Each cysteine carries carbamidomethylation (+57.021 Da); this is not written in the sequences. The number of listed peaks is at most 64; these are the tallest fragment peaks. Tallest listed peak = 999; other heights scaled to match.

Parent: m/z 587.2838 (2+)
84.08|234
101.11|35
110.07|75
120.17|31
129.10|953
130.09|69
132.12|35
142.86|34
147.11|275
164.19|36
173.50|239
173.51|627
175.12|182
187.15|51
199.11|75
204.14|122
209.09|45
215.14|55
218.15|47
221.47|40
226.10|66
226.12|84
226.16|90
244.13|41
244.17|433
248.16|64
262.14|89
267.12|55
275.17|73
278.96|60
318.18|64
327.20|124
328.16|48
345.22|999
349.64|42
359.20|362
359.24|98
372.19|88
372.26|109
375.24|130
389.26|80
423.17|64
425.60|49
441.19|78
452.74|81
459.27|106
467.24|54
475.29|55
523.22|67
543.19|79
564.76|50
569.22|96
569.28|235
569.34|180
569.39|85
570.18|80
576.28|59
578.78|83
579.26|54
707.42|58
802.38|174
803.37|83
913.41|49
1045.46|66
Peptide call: KNEPESGNNGK
Match confidence: 0.90
Molecular formula: C46H76N16O20; Precursor error: +9.3 ppm; Intensity explained: 28%; Backbone bonds with an ion: 6 of 10; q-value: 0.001; Precursor neutral mass: 1172.553 Da; Stretches of unproven order: N2-E3, P4-E5, S6-N8
Explained peaks: 147.11: y1 +K | 204.14: y2 +G | 318.18: y3 +N | 576.28: y6 +SGN | 802.38: y8 +PE | 1045.46: y10 +NE | 372.19: b3 +KNE | 129.10: y1-H2O | 130.09: y1-NH3 | 913.41: y9-H2O | 226.12: b2-NH3 | 101.11: a1 | 578.78: precursor-NH3^2 | 84.08: imm. K-NH3

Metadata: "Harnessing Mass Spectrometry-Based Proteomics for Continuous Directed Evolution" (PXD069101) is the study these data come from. The sample was obtained from Saccharomyces cerevisiae. Conditions of this sample: method: nano C18 LC, Orbitrap Fusion DDA, label-free. The peptides result from digestion with trypsin. Fragmentation technique: HCD.